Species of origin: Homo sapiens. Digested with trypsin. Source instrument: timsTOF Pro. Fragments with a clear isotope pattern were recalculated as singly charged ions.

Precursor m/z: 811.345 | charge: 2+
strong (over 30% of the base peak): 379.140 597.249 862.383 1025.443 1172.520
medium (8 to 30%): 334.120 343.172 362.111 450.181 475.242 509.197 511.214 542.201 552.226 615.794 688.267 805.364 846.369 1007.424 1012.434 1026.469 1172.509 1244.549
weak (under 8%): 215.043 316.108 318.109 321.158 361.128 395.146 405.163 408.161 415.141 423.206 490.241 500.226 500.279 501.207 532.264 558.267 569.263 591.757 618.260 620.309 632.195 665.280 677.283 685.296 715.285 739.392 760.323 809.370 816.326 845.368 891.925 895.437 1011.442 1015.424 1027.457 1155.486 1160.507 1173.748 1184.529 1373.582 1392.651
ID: CQFAFYGGESGYHR (firm, 99%)
Elemental formula: C73H96N20O21S
Explained intensity: 49%
Bond coverage: 7 of 13
Protein: Choline transporter-like protein 2 (SLC44A2, Q8IWA5)
Observed mass: 1620.675 Da
Stretches of unproven order: C1-F3, G8-S10, Y12-R14
Fragment annotation: 361.128 (b3-H2O+), 379.140 (b3+), 450.181 (b4+), 475.242 (y3+), 532.264 (y4+), 597.249 (b5+), 715.285 (b13-H2O++), 760.323 (b6+), 805.364 (y7+), 862.383 (y8+), 1007.424 (y9-H2O+), 1025.443 (y9+), 1155.486 (y10-NH3+), 1172.509 (y10+), 1373.582 (y12-NH3+)